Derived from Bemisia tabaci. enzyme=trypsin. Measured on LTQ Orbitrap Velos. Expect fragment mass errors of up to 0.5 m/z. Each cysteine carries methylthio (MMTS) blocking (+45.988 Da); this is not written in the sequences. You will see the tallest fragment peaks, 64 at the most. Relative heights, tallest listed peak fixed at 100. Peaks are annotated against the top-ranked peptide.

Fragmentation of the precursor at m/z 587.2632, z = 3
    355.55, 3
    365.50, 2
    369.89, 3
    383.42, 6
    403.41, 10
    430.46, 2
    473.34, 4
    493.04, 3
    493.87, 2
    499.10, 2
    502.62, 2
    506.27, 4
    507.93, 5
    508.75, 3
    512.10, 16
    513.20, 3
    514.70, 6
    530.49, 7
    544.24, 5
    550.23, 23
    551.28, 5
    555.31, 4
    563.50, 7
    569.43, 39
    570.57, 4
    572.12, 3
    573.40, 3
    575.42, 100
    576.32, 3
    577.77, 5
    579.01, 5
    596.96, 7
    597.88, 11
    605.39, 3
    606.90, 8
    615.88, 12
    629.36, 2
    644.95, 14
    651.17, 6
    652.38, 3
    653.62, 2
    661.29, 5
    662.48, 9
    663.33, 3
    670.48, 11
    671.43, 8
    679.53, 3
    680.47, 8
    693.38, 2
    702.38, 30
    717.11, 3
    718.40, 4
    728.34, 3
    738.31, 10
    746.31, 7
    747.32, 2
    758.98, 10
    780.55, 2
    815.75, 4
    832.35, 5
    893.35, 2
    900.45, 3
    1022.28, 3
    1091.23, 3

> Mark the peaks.
y3 = 403.41, b9++ or b5-H2O = 512.10, y4 = 550.23, y4 iso1 = 551.28, y10-H2O++ = 606.90, y10++ = 615.88, y5 = 651.17, b12-H2O++ = 670.48, y11++ = 680.47, y6 = 738.31, b7 = 746.31, b7 iso1 = 747.32, b8 = 893.35, b9 = 1022.28

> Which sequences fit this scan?
EASLESEFESTFNNR
Certainty: firm, 99%

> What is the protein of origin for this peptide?
Uncharacterized protein (BEMITA_LOCUS2894, A0A9P0A067), residues 174 to 188.

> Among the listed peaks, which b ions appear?
b7, b8 and b9.

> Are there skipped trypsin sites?
Zero missed sites.

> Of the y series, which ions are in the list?
y3, y4, y5, y6, y10 and y11.